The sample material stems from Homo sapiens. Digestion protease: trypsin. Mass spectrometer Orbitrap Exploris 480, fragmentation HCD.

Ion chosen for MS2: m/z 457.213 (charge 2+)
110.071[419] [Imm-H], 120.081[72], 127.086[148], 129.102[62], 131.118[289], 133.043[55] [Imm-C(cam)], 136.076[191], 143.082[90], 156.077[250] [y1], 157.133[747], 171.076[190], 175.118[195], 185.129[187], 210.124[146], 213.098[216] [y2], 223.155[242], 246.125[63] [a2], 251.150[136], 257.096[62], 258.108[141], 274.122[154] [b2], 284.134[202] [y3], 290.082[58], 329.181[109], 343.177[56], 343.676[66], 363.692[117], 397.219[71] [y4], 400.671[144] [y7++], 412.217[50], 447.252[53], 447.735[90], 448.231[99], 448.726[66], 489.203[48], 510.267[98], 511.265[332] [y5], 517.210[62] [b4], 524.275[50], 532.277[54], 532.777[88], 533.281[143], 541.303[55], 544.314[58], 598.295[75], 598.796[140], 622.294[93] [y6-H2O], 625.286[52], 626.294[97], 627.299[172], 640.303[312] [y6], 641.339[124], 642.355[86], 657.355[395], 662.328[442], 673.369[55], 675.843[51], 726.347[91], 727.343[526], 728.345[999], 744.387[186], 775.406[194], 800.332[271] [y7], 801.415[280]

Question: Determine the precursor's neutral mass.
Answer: 912.411 Da; that is (m/z − 1.00728) times 2.

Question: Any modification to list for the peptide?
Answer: Yes, carbamidomethylation on C2.

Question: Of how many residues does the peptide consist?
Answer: Residues: 8.

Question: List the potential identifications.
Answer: LC[+57.0215]ENIAGH
Assignment confidence: 0.99

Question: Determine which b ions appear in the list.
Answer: b2 and b4.

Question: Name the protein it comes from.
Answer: Catalase (CAT, P04040), residues 459 to 466 (shared; other genes: 1).

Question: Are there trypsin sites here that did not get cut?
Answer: Missed cleavages: none.

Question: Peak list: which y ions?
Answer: y1, y2, y3, y4, y5, y6 and y7.